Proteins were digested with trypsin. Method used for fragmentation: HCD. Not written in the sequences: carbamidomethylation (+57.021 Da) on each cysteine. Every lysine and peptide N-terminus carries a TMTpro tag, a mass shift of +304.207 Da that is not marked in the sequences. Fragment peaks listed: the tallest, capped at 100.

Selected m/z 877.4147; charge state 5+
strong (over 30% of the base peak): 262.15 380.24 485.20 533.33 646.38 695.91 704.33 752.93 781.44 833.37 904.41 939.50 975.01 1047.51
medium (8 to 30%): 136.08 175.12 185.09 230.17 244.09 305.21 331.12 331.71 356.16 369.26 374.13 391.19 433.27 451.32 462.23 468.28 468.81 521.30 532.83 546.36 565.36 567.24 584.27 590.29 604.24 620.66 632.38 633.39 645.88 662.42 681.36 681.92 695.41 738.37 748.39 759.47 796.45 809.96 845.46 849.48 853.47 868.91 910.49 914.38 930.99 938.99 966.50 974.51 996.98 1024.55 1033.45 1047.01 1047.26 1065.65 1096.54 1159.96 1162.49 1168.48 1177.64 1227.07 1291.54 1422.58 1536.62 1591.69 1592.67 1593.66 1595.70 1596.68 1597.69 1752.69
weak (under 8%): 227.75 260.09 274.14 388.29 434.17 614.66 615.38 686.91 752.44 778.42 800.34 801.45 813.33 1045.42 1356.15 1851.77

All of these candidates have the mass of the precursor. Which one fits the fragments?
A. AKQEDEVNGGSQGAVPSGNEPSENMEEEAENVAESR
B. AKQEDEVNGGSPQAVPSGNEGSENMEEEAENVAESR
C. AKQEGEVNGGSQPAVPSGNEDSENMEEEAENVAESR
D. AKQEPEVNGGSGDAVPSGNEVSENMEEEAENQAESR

AKQEPEVNGGSGDAVPSGNEVSENMEEEAENQAESR, candidate D. Ion types: b and y; matched: 7 for A, 8 for B, 7 for C and 28 for D.

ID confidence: confident
Interpreted peaks:
175.12 y1
185.09 internal PS
244.09 internal NE
260.09 internal SGD
262.15 y2
305.21 cleaved tag
331.12 internal SEN
356.16 internal PSGN
391.19 y3
462.23 y4
468.81 b3^2+
485.20 internal PSGNE
533.33 b4^2+
584.27 internal PSGNEV
590.29 y5
646.38 b6^2+
686.91 b7-H2O^2+
695.91 b7^2+
704.33 y6
752.93 b8^2+
781.44 b9^2+
801.45 b10-NH3^2+
809.96 b10^2+
833.37 y7
853.47 b11^2+
904.41 y8
930.99 b13-NH3^2+
939.50 b13^2+
966.50 b14-NH3^2+
975.01 b14^2+
1024.55 b15^2+
1033.45 y9
1065.65 b4
1159.96 y21-NH3^2+
1162.49 y10
1168.48 y21^2+
1291.54 y11
1422.58 y12
1536.62 y13
1752.69 y15
1851.77 y16